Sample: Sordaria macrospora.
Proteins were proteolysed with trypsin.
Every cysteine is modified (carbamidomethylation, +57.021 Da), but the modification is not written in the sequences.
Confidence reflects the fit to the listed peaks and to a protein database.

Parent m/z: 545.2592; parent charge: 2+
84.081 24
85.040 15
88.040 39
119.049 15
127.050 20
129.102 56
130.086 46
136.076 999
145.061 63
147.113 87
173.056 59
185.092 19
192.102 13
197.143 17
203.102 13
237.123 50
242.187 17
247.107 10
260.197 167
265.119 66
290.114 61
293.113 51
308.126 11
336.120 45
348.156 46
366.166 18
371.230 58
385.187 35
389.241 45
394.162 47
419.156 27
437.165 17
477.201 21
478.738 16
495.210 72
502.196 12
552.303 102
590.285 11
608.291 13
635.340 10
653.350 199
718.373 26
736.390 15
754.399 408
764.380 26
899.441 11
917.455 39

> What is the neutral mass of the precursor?
1088.504 Da, from (m/z − 1.00728) × 2.

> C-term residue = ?
Lysine (K)

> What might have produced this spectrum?
DGYTTYELK (0.99)

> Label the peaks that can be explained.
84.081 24 imm(K-NH3)
85.040 15 ?
88.040 39 a1
119.049 15 ?
127.050 20 ?
129.102 56 y1-H2O
130.086 46 y1-NH3
136.076 999 imm(Y)
145.061 63 a2
147.113 87 y1
173.056 59 b2
185.092 19 int(TT-H2O)
192.102 13 ?
197.143 17 ?
203.102 13 int(TT)
237.123 50 int(YT-CO)
242.187 17 y2-H2O
247.107 10 int(YT-H2O)
260.197 167 y2
265.119 66 int(YT)
290.114 61 ?
293.113 51 int(YE)
308.126 11 a3
336.120 45 b3
348.156 46 int(YTT-H2O)
366.166 18 int(YTT)
371.230 58 y3-H2O
385.187 35 ?
389.241 45 y3
394.162 47 int(TYE)
419.156 27 b4-H2O
437.165 17 b4
477.201 21 ?
478.738 16 y8-H2O++
495.210 72 int(TTYE)
502.196 12 ?
552.303 102 y4
590.285 11 ?
608.291 13 ?
635.340 10 y5-H2O
653.350 199 y5
718.373 26 ?
736.390 15 y6-H2O
754.399 408 y6
764.380 26 ?
899.441 11 ?
917.455 39 y7

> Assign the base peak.
m/z 136.076 corresponds to imm(Y), i.e. the immonium ion of tyrosine.

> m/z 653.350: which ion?
For m/z 653.350, the assignment is y5: the last 5 residues (TYELK), charge 1+.

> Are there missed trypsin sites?
No site was missed.